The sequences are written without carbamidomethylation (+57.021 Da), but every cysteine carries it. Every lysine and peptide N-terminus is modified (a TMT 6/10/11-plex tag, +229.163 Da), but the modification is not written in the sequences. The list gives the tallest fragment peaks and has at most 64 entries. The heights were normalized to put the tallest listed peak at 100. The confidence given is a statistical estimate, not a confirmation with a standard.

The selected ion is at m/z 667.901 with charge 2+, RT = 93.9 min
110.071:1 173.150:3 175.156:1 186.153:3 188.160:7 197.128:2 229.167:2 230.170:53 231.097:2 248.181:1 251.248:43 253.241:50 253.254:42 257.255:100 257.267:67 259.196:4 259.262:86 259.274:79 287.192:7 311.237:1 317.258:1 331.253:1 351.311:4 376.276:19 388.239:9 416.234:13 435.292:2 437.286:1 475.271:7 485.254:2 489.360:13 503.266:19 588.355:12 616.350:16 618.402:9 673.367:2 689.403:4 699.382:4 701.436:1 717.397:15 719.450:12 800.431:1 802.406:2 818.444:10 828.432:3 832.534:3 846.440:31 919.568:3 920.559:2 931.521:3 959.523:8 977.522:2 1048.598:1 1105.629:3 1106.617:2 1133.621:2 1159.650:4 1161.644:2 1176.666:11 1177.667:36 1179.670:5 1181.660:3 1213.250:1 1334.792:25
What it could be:
1. GESLTEIK	0.99
Modifications: only the fixed ones
Calculated mass: 1333.7859 Da
Precursor neutral mass: 1333.787 Da
Residues the ladder does not order: none
Fragment annotation: {"intact tag": 230.170, "b6": 846.440, "p": 1334.792, "b3": 503.266, "y1": 376.276, "b4": 616.350, "b5": 717.397, "y2": 489.360, "b2": 416.234, "a4": 588.355, "y4": 719.450, "a6": 818.444, "y3": 618.402, "a2": 388.239, "b7": 959.523, "a3": 475.271, "b1": 287.192, "a5": 689.403, "a1": 259.196, "b5-18": 699.382, "y5": 832.534, "y6": 919.568, "b6-18": 828.432, "b3-18": 485.254, "y4-18": 701.436}

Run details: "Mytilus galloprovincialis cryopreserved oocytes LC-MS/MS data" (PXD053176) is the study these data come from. The sample is from Mytilus galloprovincialis. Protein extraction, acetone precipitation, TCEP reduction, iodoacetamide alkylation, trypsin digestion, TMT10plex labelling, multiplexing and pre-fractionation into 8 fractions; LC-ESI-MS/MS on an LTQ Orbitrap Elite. Experimental condition: material: oocytes; multiplexed conditions: seawater control, DMSO 1.5 M, ethylene glycol 1.5 M, each cryoprotectant with flash freezing or monitored slow freezing; fraction: 4. Peptides were generated by digestion with trypsin. Acquisition was done on LTQ Orbitrap Elite.